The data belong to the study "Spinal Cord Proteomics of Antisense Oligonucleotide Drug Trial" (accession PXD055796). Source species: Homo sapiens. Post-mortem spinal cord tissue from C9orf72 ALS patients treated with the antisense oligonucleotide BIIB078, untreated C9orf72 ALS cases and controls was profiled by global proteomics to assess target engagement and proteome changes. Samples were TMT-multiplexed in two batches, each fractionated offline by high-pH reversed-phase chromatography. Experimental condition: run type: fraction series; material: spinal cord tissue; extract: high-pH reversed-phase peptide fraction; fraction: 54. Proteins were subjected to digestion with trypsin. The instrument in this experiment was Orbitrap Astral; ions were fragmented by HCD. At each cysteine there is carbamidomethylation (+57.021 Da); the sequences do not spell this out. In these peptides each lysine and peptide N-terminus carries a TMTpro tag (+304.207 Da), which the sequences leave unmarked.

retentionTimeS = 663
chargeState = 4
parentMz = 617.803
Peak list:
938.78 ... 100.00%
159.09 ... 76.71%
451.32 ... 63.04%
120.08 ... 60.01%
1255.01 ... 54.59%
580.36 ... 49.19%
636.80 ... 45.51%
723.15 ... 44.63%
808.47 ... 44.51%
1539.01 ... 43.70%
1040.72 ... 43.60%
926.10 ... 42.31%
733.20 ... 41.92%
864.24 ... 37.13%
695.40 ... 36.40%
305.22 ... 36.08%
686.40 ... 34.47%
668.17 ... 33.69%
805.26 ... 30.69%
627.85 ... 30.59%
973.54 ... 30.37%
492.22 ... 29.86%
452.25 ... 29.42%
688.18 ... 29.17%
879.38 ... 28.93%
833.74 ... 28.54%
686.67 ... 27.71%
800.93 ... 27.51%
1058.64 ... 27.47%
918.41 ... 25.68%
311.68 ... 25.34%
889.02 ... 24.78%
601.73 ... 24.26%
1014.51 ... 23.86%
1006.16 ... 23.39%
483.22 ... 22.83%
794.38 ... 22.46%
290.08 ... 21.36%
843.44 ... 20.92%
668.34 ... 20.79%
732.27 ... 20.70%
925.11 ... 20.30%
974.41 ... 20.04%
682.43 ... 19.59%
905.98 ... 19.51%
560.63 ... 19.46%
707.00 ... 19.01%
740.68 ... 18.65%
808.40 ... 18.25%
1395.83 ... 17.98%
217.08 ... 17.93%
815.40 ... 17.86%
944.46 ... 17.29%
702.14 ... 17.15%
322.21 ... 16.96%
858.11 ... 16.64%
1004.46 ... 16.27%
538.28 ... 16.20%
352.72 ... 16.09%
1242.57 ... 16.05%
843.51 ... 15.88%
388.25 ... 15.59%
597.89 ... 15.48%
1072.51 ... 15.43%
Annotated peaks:
120.08 → Imm-F
159.09 → Imm-W
305.22 → cleaved tag
451.32 → y_1
452.25 → b_1
580.36 → y_2
668.34 → b_3-H2O
695.40 → y_3
808.47 → y_4
815.40 → b_4
1072.51 → b_7
Best candidate: M[Oxidation]FSEADACELWIDEK
Conf.: firm, 99%
Competing matches: none in contention
Mods: oxidation on M1
Molecular formula: C96[13C]14H168N20[15N]4O35S2
Theoretical neutral mass: 2467.1896 Da
Bonds covered: 7 of 14
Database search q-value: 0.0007
From protein: Spectrin beta chain, non-erythrocytic 1 (SPTBN1, Q01082)
Residues: 854-868
Organism: Homo sapiens
Order not fixed by the main ion series: F2-E4, A5-A7, C8-W11